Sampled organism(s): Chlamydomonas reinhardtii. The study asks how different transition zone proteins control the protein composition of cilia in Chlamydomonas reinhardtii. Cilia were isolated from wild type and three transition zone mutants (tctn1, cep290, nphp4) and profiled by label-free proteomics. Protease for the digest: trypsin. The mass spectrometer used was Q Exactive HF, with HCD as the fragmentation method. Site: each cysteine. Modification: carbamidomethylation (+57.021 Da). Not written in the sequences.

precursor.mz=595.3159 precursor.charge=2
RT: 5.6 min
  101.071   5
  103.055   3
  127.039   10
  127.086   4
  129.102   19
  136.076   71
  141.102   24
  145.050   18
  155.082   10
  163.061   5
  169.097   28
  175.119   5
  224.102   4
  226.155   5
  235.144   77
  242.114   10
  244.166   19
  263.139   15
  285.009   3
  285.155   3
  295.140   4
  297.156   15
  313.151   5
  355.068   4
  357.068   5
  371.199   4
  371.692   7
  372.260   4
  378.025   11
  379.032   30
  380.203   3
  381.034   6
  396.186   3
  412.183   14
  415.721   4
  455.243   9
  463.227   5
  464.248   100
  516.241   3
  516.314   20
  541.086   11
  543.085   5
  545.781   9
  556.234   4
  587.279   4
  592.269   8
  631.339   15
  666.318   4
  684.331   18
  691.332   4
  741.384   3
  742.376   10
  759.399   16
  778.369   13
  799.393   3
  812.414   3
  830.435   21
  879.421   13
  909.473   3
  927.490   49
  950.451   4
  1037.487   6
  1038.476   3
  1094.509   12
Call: VYPAQDGSKPK
Confidence in the match: very strong
Modified residues: none | Formula: C53H84N14O17 | Error: +2.8 ppm | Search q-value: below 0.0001 | Source protein: ABC transporter domain-containing protein (CHLRE_14g618400v5, A0A2K3CXR7) | Position in protein: 721-731 | Observed mass: 1188.617 Da
Peak annotations: 101.07 Q immonium; 129.10 y1-H2O+; 136.08 Y immonium; 141.10 int. PA-CO; 169.10 int. PA; 226.16 y2-H2O+; 235.14 a2+; 244.17 y2+; 263.14 b2+; 297.16 int. PAQ; 371.20 y7-H2O++; 371.69 y7-NH3++; 372.26 y3+; 380.20 y7++; 412.18 int. PAQD; 415.72 y8++; 455.24 y9-H2O++; 464.25 y9++; 516.31 y5+; 545.78 y10++; 556.23 int. PAQDGS; 631.34 y6+; 741.38 y7-H2O+; 742.38 y7-NH3+; 759.40 y7+; 830.44 y8+; 909.47 y9-H2O+; 927.49 y9+